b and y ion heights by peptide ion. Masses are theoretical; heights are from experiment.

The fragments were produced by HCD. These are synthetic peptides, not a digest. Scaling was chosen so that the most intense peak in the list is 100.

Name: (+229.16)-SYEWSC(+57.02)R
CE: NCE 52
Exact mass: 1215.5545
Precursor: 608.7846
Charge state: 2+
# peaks
| 175.119 | 100 | "y1"
| 317.202 | 98 | "b1"
| 335.150 | 17 | "y2"
| 422.182 | 11 | "y3"
| 480.266 | 47 | "b2"
| 608.261 | 12 | "y4"
| 609.308 | 52 | "b3"
| 737.304 | 2 | "y5"
| 795.387 | 2 | "b4"
| 900.367 | 1 | "y6"
//

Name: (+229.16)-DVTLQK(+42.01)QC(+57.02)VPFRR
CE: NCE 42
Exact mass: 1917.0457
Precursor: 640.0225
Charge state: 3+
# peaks
| 166.114 | 2 | "y2²⁺"
| 175.119 | 96 | "y1"
| 288.174 | 16 | "y4²⁺"
| 331.220 | 3 | "y2"
| 337.708 | 3 | "y5²⁺"
| 345.197 | 53 | "b1"
| 417.724 | 4 | "y6²⁺"
| 444.266 | 49 | "b2"
| 478.288 | 2 | "y3"
| 478.784 | 11 | "b6²⁺"
| 481.753 | 3 | "y7²⁺"
| 545.313 | 100 | "b3"
| 566.806 | 5 | "y8²⁺"
| 575.341 | 21 | "y4"
| 622.829 | 2 | "b8²⁺"
| 630.835 | 3 | "y9²⁺"
| 658.397 | 57 | "b4"
| 674.410 | 7 | "y5"
| 687.377 | 4 | "y10²⁺"
| 737.901 | 4 | "y11²⁺"
| 786.456 | 50 | "b5"
| 834.440 | 5 | "y6"
| 872.474 | 4 | "b12²⁺"
| 956.561 | 10 | "b6"
| 962.499 | 4 | "y7"
| 1084.620 | 3 | "b7"
| 1244.651 | 6 | "b8"
//

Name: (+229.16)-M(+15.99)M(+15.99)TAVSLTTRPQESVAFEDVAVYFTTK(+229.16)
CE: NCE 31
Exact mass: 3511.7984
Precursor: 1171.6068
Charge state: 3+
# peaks
| 376.276 | 61 | "y1"
| 377.206 | 16 | "b1"
| 477.323 | 35 | "y2"
| 578.371 | 52 | "y3"
| 677.357 | 18 | "b10²⁺"
| 725.440 | 62 | "y4"
| 795.394 | 10 | "b5"
| 854.434 | 22 | "b13²⁺"
| 888.503 | 100 | "y5"
| 947.484 | 12 | "b15²⁺"
| 983.003 | 14 | "b16²⁺"
| 987.571 | 41 | "y6"
| 995.510 | 8 | "b7"
| 1056.537 | 11 | "b17²⁺"
| 1058.608 | 53 | "y7"
| 1080.557 | 8 | "y17²⁺"
| 1096.558 | 11 | "b8"
| 1178.572 | 67 | "b19²⁺"
| 1209.131 | 10 | "y19²⁺"
| 1228.106 | 25 | "b20²⁺"
| 1259.655 | 14 | "y20²⁺"
| 1263.625 | 43 | "b21²⁺"
| 1272.704 | 36 | "y9"
| 1313.159 | 42 | "b22²⁺"
| 1359.713 | 26 | "y22²⁺"
| 1394.690 | 14 | "b23²⁺"
| 1401.746 | 13 | "y10"
| 1409.247 | 14 | "y23²⁺"
| 1495.290 | 13 | "y25²⁺"
| 1548.815 | 10 | "y11"
| 1568.807 | 13 | "y26²⁺"
| 1578.818 | 10 | "b12"
//

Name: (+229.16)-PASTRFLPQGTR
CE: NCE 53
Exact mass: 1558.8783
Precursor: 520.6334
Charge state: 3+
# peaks
| 175.119 | 100 | "y1"
| 276.167 | 9 | "y2"
| 279.653 | 2 | "y5²⁺"
| 327.223 | 4 | "b1"
| 333.188 | 21 | "y3"
| 371.724 | 57 | "b5²⁺"
| 398.260 | 60 | "b2"
| 445.258 | 10 | "b6²⁺"
| 461.247 | 20 | "y4"
| 485.292 | 46 | "b3"
| 501.800 | 12 | "b7²⁺"
| 550.327 | 2 | "b8²⁺"
| 558.299 | 64 | "y5"
| 586.340 | 18 | "b4"
| 671.383 | 11 | "y6"
| 818.452 | 16 | "y7"
//

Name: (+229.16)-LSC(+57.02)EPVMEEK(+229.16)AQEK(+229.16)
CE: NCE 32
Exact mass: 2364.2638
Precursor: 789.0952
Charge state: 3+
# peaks
| 343.254 | 85 | "b1"
| 376.276 | 100 | "y1"
| 430.286 | 20 | "b2"
| 505.318 | 43 | "y2"
| 531.340 | 61 | "y5²⁺"
| 590.317 | 15 | "b3"
| 595.861 | 46 | "y6²⁺"
| 633.377 | 28 | "y3"
| 660.382 | 15 | "y7²⁺"
| 704.414 | 54 | "y4"
| 719.360 | 89 | "b4"
| 725.902 | 28 | "y8²⁺"
| 823.963 | 91 | "y10²⁺"
| 831.436 | 43 | "b10²⁺"
| 866.954 | 26 | "b11²⁺"
| 888.484 | 22 | "y11²⁺"
| 915.481 | 35 | "b6"
| 930.984 | 24 | "b12²⁺"
| 968.500 | 22 | "y12²⁺"
| 995.505 | 30 | "b13²⁺"
| 1012.016 | 93 | "y13²⁺"
| 1046.521 | 22 | "b7"
| 1175.564 | 22 | "b8"
| 1304.606 | 15 | "b9"
| 1646.919 | 11 | "y10"
//